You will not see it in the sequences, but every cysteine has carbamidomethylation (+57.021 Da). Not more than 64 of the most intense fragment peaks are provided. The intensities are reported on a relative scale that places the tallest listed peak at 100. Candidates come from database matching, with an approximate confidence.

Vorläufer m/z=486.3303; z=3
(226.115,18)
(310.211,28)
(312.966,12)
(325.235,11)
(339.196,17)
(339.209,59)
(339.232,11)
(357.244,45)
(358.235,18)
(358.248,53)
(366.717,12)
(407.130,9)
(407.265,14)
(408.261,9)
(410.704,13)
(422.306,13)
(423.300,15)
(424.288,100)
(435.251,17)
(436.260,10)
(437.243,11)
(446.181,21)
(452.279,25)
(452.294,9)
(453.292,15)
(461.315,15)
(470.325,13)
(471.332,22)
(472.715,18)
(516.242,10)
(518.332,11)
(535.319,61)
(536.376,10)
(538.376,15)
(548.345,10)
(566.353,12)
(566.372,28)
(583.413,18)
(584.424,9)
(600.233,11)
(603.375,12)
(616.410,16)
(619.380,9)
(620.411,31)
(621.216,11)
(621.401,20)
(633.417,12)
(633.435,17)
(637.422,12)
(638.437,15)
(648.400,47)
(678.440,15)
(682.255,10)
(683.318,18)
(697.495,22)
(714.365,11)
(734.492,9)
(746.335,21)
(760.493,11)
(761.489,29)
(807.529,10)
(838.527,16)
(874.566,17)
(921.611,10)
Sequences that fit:
1. ILPVLPQLIIPIK | possible, 50%
2. ILPVIPQLIIPIK | possible, 50%
Measured neutral mass: 1455.969 Da
Marked peaks (top candidate): 357.244 [y3], 761.489 [b7], 583.413 [y5], 874.566 [b8], 633.435 [b6], 461.315 [y8^2], 423.300 [b4], 470.325 [y4], 536.376 [b5], 807.529 [y7-NH3], 921.611 [y8]

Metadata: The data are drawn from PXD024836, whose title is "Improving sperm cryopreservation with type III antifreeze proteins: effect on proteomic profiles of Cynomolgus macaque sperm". The sample: organism: Macaca fascicularis; material: sperm. Enzyme: trypsin. The experiment used timsTOF Pro as its mass spectrometer.